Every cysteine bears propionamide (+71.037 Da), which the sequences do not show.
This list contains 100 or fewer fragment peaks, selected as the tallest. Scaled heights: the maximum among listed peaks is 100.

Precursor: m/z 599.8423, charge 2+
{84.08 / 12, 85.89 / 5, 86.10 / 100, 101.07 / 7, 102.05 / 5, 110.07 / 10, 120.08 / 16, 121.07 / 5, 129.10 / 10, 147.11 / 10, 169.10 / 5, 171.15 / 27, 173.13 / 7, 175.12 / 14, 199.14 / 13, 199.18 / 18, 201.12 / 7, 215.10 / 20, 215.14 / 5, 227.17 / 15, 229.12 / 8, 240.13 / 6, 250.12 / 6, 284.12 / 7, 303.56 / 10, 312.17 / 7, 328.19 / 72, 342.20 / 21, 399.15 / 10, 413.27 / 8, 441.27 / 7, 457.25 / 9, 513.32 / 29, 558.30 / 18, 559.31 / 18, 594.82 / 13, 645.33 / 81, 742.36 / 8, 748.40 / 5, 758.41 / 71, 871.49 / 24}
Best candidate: VDLLLSTQPGR, 99%
Molecular formula: C52H91N15O17; Calculated monoisotopic mass: 1197.6717 Da; Precursor error: -1.4 ppm; Intensity explained: 69%; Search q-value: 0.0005; Observed mass: 1197.670 Da; Order not shown by the fragments: V1-D2, Q8-G10
Fragment annotation:
86.10 → imm L/I
101.07 → imm Q
173.13 → int LS-CO
175.12 → y1
199.18 → int LL-CO
201.12 → int LS
215.10 → b2
227.17 → int LL
229.12 → int DL
312.17 → y3-NH3
328.19 → b3
342.20 → int DLL
413.27 → a4
441.27 → b4
457.25 → y4
558.30 → y5
645.33 → y6
758.41 → y7
871.49 → y8

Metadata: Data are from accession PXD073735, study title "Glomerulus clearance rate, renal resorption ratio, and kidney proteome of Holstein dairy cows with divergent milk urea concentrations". Derived from Bos taurus. The digestion used trypsin. The experiment used Q Exactive HF as its mass spectrometer.